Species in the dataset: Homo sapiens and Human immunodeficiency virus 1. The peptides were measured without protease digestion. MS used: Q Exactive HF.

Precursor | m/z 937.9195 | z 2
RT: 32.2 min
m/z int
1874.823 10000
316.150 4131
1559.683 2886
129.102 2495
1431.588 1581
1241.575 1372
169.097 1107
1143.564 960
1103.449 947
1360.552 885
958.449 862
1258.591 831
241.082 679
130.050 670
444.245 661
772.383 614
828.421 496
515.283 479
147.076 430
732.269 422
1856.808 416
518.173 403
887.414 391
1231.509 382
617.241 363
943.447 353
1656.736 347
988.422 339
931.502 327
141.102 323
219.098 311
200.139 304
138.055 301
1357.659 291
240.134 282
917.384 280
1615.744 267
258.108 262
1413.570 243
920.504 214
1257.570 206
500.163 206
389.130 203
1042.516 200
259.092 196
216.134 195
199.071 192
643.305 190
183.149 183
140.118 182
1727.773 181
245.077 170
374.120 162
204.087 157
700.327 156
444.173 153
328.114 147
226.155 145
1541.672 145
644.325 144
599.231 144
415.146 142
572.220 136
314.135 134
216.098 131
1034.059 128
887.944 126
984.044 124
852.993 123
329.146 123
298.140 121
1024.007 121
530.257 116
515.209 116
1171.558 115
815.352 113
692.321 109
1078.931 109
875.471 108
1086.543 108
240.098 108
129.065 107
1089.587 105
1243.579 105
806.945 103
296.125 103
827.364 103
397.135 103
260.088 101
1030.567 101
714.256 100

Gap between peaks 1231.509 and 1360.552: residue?
gap=129.043; residue=glutamate (E); residue mass=129.043

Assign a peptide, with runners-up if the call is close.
{"GSDEEVDGKADGAEAKPAE": 0.99}

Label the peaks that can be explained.
int(GA) at 129.065; y1-H2O at 130.050; int(PA-CO) at 141.102; int(PA) at 169.097; int(KA) at 200.139; y2 at 219.098; int(KP) at 226.155; int(GAE-H2O) at 240.098; int(EE-H2O) at 241.082; int(DE) at 245.077; int(GAE) at 258.108; int(EE) at 259.092; b3 at 260.088; y3-H2O at 298.140; y3 at 316.150; int(GAEA) at 329.146; int(DEE) at 374.120; b4 at 389.130; y4 at 444.245; b5-H2O at 500.163; y5 at 515.283; b5 at 518.173; b6-H2O at 599.231; b6 at 617.241; y6 at 644.325; b7-H2O at 714.256; b7 at 732.269; y8 at 772.383; y9 at 887.414; b9 at 917.384; y10 at 958.449; b10 at 988.422; y11 at 1086.543; b11 at 1103.449; y12 at 1143.564; b13 at 1231.509; y13-NH3 at 1241.575; y13 at 1258.591; y14 at 1357.659; b14 at 1360.552; b15-H2O at 1413.570; b15 at 1431.588; b16-H2O at 1541.672; b16 at 1559.683; y16 at 1615.744; b17 at 1656.736; b18 at 1727.773; precursor at 1874.823

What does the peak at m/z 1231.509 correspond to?
The ion b13 accounts for m/z 1231.509: the first 13 residues (GSDEEVDGKADGA), charge 1+.

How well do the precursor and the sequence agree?
Against the calculated m/z of 937.9161, the error is +3.6 ppm.

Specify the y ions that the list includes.
y2, y3, y4, y5, y6, y8, y9, y10, y11, y12, y13, y14 and y16.

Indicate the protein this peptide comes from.
Myosin-9 (MYH9, P35579, Homo sapiens), residues 1942 to 1960.